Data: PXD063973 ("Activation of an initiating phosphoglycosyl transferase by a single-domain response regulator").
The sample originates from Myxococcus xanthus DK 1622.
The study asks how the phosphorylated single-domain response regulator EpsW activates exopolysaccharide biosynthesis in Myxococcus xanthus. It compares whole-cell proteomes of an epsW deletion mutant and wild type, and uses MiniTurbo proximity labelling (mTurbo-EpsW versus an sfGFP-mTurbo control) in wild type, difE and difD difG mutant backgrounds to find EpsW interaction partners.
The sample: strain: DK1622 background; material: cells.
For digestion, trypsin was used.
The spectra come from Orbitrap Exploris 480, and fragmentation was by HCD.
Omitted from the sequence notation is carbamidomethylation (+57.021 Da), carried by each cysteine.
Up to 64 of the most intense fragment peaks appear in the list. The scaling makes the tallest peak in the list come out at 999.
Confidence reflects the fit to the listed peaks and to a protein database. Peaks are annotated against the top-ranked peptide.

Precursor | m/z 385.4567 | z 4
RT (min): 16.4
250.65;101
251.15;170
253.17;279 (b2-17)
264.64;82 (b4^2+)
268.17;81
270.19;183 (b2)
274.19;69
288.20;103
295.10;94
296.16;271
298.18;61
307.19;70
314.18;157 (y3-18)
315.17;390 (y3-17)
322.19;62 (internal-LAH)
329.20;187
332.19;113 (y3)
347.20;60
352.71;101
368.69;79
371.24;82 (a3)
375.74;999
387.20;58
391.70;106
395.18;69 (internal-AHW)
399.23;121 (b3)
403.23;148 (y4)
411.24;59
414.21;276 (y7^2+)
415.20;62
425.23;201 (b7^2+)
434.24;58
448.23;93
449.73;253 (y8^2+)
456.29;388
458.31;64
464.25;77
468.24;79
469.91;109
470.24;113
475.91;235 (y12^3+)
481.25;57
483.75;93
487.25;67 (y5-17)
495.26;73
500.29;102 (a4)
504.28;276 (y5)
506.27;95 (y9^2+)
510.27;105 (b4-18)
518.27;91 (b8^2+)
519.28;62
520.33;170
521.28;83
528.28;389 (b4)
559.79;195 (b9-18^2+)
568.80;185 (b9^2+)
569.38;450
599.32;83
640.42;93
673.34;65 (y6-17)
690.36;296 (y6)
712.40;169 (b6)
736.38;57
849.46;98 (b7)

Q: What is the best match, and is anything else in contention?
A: LREELAHWTAQGK [confident]